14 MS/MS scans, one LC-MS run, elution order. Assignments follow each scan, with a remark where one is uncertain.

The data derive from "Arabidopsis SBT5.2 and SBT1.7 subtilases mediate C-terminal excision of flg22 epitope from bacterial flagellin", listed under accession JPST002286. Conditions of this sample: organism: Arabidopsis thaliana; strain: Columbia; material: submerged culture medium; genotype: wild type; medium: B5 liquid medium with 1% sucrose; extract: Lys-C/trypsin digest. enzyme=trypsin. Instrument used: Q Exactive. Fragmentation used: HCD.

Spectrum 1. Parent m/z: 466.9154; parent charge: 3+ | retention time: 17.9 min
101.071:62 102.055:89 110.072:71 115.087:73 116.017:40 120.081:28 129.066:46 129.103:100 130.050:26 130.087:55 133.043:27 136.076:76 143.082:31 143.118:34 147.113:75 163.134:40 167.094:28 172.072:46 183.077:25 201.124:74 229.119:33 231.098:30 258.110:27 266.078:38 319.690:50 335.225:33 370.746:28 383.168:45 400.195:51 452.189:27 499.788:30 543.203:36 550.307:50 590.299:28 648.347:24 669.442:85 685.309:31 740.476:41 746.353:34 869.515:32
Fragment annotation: y1 at 147.113, y6 at 669.442, y6²⁺ at 335.225, y7 at 740.476, y7²⁺ at 370.746, y8 at 869.515, y9²⁺ at 499.788, y10²⁺ at 550.307, b2 at 172.072, y1-H2O at 129.103, y1-NH3 at 130.087, b4-H2O at 383.168, immonium Q at 101.071, immonium E at 102.055
Candidate: NGQTEEAPLRGVK
Est. probability: 0.99
Competing matches: none
PTMs: none | Bond coverage: 7 of 12 | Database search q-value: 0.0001

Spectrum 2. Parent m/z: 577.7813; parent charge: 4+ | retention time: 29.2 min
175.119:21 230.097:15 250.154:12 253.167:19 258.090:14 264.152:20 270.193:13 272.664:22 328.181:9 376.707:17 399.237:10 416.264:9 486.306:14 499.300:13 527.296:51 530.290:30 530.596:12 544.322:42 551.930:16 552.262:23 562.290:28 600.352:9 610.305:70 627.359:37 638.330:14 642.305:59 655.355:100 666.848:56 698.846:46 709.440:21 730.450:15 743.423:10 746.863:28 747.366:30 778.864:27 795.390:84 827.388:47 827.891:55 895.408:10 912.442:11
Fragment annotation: y1 at 175.119, y4 at 486.306, y5 at 600.352, y9²⁺ at 562.290, y10²⁺ at 642.305, y11²⁺ at 698.846, y12²⁺ at 778.864, y13²⁺ at 827.388, y13³⁺ at 551.930, b2 at 270.193, b3 at 399.237, b4 at 527.296, b4²⁺ at 264.152, b5 at 655.355, b5²⁺ at 328.181, b6²⁺ at 376.707, b7 at 912.442, y9-CH4SO²⁺ at 530.290, y10-CH4SO²⁺ at 610.305, y11-CH4SO²⁺ at 666.848, y12-CH4SO²⁺ at 746.863, y13-CH4SO²⁺ at 795.390, b2-NH3 at 253.167, b5-NH3 at 638.330, b7-NH3 at 895.408, a4 at 499.300, a5 at 627.359, int PC[+57.0215]-CO at 230.097, int PC[+57.0215] at 258.090, y13³⁺ isotope at 552.262, y12-CH4SO²⁺ isotope at 747.366, y13²⁺ isotope at 827.891
Candidate: LREQQPC[+57.0215]LC[+57.0215]GYM[+15.9949]RNPTLR
Est. probability: 0.99
Competing matches: none
PTMs: carbamidomethylation on C7, carbamidomethylation on C9 and oxidation on M12 | Bond coverage: 11 of 17 | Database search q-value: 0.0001

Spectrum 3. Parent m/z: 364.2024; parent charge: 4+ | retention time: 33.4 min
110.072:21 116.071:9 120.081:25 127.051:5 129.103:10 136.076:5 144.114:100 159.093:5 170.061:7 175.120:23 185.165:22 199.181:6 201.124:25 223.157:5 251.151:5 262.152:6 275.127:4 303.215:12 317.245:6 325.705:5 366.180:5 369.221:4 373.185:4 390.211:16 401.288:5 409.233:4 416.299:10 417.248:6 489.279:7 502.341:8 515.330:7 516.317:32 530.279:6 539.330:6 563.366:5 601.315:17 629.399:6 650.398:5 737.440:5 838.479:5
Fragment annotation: y1 at 175.120, y2 at 303.215, y3 at 416.299, y4 at 563.366, y5 at 650.398, y5²⁺ at 325.705, y6 at 737.440, y6²⁺ at 369.221, y7 at 838.479, y10³⁺ at 409.233, b3 at 366.180, a2 at 201.124, immonium H at 110.072, immonium F at 120.081
Candidate: DLHHITSSFLKR
Est. probability: 0.99
Competing matches: none
PTMs: none | Bond coverage: 9 of 11 | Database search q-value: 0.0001

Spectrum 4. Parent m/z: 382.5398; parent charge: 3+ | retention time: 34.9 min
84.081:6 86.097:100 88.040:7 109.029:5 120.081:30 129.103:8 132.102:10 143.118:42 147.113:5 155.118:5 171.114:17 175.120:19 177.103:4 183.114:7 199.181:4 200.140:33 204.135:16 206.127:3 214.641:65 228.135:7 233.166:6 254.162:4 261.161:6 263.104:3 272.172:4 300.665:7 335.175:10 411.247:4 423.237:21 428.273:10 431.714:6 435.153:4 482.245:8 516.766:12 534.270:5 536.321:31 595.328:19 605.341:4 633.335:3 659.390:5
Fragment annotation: y1 at 175.120, y3 at 428.273, y3²⁺ at 214.641, y5²⁺ at 300.665, y7²⁺ at 431.714, y9²⁺ at 516.766, b2 at 171.114, y3-NH3 at 411.247, y3-NH3²⁺ at 206.127, a2 at 143.118, int LF-CO at 233.166, int PR at 254.162, int LF at 261.161, int FD at 263.104, int FDGD at 435.153, immonium L/I at 86.097, immonium D at 88.040, immonium F at 120.081
Candidate: LGLFDGDPRR
Est. probability: 0.99
Competing matches: none
PTMs: none | Bond coverage: 6 of 9 | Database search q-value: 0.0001

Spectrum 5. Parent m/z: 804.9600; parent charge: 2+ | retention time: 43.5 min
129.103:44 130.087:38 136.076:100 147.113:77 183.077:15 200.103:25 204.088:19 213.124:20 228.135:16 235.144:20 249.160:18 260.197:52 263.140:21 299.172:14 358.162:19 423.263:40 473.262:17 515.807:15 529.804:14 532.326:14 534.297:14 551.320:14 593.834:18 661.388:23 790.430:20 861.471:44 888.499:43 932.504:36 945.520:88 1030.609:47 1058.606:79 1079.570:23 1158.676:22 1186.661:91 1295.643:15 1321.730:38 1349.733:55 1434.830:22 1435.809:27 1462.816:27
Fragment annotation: y1 at 147.113, y2 at 260.197, y3 at 423.263, y4 at 551.320, b2 at 263.140, b4 at 532.326, b8 at 888.499, b9 at 945.520, b9²⁺ at 473.262, b10 at 1058.606, b10²⁺ at 529.804, b11 at 1186.661, b11²⁺ at 593.834, b12 at 1349.733, b13 at 1462.816, y1-H2O at 129.103, y1-NH3 at 130.087, y4-NH3 at 534.297, a2 at 235.144, a10 at 1030.609, a12 at 1321.730, int GGL at 228.135, int GIQ at 299.172, immonium Y at 136.076
Candidate: VYIRGGLEGIQYIK
Est. probability: 0.99
Competing matches: none
PTMs: none | Bond coverage: 8 of 13 | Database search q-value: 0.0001

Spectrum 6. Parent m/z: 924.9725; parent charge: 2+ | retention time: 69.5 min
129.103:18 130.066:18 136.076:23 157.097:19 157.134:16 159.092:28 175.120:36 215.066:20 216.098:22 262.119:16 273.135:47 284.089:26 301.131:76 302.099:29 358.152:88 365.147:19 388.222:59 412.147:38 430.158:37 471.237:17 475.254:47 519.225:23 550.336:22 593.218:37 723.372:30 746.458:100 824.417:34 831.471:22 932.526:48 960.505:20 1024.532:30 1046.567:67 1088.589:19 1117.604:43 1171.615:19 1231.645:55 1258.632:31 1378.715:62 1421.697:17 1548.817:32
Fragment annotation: y1 at 175.120, y4 at 550.336, y6 at 746.458, y8 at 932.526, y9 at 1046.567, y10 at 1117.604, y11 at 1231.645, y12 at 1378.715, y14 at 1548.817, b2 at 301.131, b3 at 358.152, b4 at 471.237, a2 at 273.135, int FN at 262.119, immonium Y at 136.076, immonium W at 159.092
Candidate: NWGLFNANGEPVYVLR
Est. probability: 0.99
Competing matches: none
PTMs: none | Bond coverage: 10 of 15 | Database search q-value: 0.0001

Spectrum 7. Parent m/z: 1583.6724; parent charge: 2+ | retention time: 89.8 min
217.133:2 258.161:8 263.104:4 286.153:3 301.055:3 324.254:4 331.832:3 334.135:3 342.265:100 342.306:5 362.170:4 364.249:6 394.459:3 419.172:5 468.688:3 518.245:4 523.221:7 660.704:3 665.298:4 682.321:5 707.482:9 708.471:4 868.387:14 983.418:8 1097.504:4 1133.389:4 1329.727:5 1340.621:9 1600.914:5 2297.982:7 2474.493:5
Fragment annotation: y5 at 682.321, y7 at 868.387, y8 at 983.418, y11 at 1340.621, y19 at 2297.982, b2 at 286.153, y5-NH3 at 665.298, a2 at 258.161, int VFD at 362.170, int C[+57.0215]PFI at 518.245, int PFYD at 523.221
Candidate: WVFDASYPFYDSSTC[+57.0215]PFIDGEFDC[+57.0215]LK
Est. probability: 0.60
Competing matches: none

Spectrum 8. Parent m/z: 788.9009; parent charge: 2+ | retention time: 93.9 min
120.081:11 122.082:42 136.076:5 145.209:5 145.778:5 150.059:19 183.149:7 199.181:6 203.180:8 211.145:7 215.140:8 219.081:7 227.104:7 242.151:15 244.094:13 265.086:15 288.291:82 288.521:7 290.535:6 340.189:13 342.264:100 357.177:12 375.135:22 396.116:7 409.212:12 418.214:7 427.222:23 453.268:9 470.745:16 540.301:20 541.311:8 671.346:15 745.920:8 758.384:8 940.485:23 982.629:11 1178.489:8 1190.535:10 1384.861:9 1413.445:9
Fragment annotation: y1 at 150.059, y2 at 265.086, b4 at 427.222, b5 at 540.301, b6 at 671.346, b7 at 758.384, y3-H2O at 375.135, b4-H2O at 409.212, b9-H2O at 940.485, int PIE at 340.189, int LQD at 357.177
Candidate: SPIEIMSVTLLQDM
Est. probability: 0.90
Competing matches: none
PTMs: none | Bond coverage: 6 of 13 | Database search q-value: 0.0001

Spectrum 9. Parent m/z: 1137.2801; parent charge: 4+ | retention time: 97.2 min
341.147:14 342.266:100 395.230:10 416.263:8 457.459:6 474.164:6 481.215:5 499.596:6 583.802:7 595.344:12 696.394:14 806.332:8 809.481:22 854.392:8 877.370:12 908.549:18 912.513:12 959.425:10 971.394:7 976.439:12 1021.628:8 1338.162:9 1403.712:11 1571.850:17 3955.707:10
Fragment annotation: y3 at 395.230, y5 at 595.344, y6 at 696.394, y7 at 809.481, y8 at 908.549, y9 at 1021.628, y14 at 1571.850, b7 at 806.332, b8 at 877.370, b9 at 976.439, int PNE at 341.147
Candidate: NGETQEFAVDFPNEYMTSVEGTYDHISEGNYLVLTSLTFK
Est. probability: 0.90
Competing matches: none
PTMs: none | Bond coverage: 10 of 39 | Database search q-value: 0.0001

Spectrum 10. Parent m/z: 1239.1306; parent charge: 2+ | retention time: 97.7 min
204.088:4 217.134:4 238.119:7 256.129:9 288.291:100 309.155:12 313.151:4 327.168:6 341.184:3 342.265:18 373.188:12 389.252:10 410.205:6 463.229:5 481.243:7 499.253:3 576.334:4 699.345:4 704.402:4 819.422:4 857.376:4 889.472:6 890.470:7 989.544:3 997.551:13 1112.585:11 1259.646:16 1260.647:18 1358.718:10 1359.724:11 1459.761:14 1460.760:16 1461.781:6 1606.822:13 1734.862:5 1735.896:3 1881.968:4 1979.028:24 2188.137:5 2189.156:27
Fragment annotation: y3 at 389.252, y8 at 997.551, y9 at 1112.585, y10 at 1259.646, y11 at 1358.718, y12 at 1459.761, y13 at 1606.822, y15 at 1881.968, y16 at 1979.028, b4 at 341.184, b6 at 499.253, b5-H2O at 410.205, b6-H2O at 481.243, int PAS-H2O at 238.119, int PAS at 256.129, int APAS at 327.168, int PFQ at 373.188, y10 isotope at 1260.647, y11 isotope at 1359.724, y12 isotope at 1460.760
Candidate: TAPASAPFQFTVFDFYNAILTR
Est. probability: 0.99
Competing matches: none
PTMs: none | Bond coverage: 10 of 21 | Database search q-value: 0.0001

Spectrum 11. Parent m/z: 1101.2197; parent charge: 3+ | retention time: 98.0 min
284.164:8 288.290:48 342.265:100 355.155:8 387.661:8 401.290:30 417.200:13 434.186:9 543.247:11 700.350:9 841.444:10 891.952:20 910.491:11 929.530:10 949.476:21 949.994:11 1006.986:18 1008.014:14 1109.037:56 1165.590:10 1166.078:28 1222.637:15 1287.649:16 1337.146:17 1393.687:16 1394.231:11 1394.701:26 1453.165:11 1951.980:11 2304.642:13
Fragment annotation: y3 at 401.290, y8 at 929.530, y15²⁺ at 891.952, y16²⁺ at 949.476, y17²⁺ at 1006.986, y19²⁺ at 1109.037, y20²⁺ at 1165.590, y23²⁺ at 1337.146, b4 at 417.200, b25²⁺ at 1393.687, b3-H2O at 284.164, b8-H2O at 841.444
Candidate: TTVDVITELLGFDDYITPYSEARGEDILR
Est. probability: 0.90
Competing matches: none
PTMs: none | Bond coverage: 10 of 28 | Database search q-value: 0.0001

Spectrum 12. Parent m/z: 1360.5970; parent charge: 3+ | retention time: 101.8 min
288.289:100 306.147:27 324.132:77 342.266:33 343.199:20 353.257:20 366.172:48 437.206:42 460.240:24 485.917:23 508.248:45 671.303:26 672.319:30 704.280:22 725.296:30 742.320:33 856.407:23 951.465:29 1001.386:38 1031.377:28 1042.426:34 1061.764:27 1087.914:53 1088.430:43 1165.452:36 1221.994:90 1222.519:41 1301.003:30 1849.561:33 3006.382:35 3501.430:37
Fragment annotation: y3 at 366.172, y4 at 437.206, y5 at 508.248, y6 at 671.303, b3 at 324.132, b10 at 1001.386, b19²⁺ at 1031.377, b20²⁺ at 1087.914, int YAA at 306.147, int AALS at 343.199, int PDTWNQ at 742.320
Candidate: DAHPSTYGGDGGTDC[+57.0215]SHWC[+57.0215]LPGLPDTWNQLLYAALSM[+15.9949]
Est. probability: 0.60
Competing matches: none

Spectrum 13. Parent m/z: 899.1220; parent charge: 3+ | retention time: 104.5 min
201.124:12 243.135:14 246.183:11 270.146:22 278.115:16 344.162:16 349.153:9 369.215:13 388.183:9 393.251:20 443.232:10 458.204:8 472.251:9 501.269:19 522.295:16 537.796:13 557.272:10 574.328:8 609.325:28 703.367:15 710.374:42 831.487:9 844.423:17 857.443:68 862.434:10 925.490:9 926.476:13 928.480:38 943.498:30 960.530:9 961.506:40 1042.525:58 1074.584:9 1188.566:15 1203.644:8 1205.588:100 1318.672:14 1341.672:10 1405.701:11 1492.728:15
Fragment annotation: y2 at 246.183, y3 at 393.251, y4 at 522.295, y5 at 609.325, y6 at 710.374, y7 at 857.443, y8 at 928.480, y9 at 1042.525, y10 at 1205.588, y11 at 1318.672, y12 at 1405.701, y13 at 1492.728, b2 at 201.124, b5 at 501.269, b8 at 862.434, b9 at 961.506, b10 at 1074.584, y10-NH3 at 1188.566, b3-H2O at 270.146, b4-H2O at 369.215, b8-H2O at 844.423, b9-H2O at 943.498, int LE at 243.135, int YN at 278.115, int YNA at 349.153, int SSVN at 388.183, int PYTVL at 574.328, int PYTVLE at 703.367
Candidate: ISSVNPYTVLESSIYNAFTSEFVK
Est. probability: 0.50
Competing matches: LSSVNPYTVLESSIYNAFTSEFVK, 0.50

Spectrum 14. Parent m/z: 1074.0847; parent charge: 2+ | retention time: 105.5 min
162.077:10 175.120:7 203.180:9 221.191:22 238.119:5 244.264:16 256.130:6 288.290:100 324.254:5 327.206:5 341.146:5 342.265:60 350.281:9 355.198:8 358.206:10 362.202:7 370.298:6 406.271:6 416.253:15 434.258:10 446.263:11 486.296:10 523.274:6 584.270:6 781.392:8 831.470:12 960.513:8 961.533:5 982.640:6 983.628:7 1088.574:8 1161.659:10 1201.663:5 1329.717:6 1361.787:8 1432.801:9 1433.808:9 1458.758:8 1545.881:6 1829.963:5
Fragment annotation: y4 at 446.263, y11 at 1161.659, y13 at 1361.787, y14 at 1432.801, y15 at 1545.881, b7-H2O at 584.270, y14 isotope at 1433.808
Candidate: DAGTGSLLASLAEAAFLIGLEK
Est. probability: 0.60
Competing matches: none